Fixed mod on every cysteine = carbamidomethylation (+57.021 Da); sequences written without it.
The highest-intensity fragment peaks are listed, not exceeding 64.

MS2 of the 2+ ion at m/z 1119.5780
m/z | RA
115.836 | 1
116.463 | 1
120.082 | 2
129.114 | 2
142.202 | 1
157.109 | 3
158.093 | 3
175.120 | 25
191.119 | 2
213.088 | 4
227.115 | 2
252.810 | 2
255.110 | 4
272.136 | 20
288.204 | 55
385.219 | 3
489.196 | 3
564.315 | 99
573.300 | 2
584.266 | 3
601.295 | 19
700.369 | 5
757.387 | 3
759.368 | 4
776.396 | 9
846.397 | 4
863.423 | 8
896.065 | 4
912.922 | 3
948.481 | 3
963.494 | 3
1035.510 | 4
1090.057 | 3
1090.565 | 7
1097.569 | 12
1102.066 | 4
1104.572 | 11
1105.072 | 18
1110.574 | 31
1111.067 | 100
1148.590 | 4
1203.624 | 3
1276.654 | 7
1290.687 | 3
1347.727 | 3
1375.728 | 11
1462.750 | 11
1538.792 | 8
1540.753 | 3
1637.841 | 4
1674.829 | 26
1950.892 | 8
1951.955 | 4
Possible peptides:
1) RDLSEVTFSLQVSPDFELR (confidence 99%)
Modifications: none; Elemental formula: C99H156N26O33; Mass error: +3.9 ppm; Bonds covered: 13 of 18; Source protein: Protein DDI1 homolog 1 (DDI1, Q8WTU0); Protein's organism: Homo sapiens; Precursor neutral mass: 2237.141 Da
Marked peaks: 120.082 -> F immonium; 129.114 -> a1; 157.109 -> y1-H2O; 158.093 -> y1-NH3; 175.120 -> y1; 213.088 -> int(PD); 255.110 -> b2-NH3; 272.136 -> b2; 288.204 -> y2; 385.219 -> b3; 489.196 -> int(PDFE); 564.315 -> y4; 573.300 -> a5; 584.266 -> b5-NH3; 601.295 -> b5; 700.369 -> b6; 759.368 -> y6-NH3; 776.396 -> y6; 846.397 -> y7-NH3; 863.423 -> y7; 948.481 -> b8; 1035.510 -> b9; 1090.565 -> y9; 1110.574 -> prec-H2O²⁺; 1111.067 -> prec-NH3²⁺; 1148.590 -> b10; 1203.624 -> y10; 1276.654 -> b11; 1290.687 -> y11; 1347.727 -> a12; 1375.728 -> b12; 1462.750 -> b13; 1538.792 -> y13; 1637.841 -> y14; 1674.829 -> b15

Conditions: Source organism: Homo sapiens. The enzyme used for digestion was trypsin. Spectra were acquired by HCD fragmentation.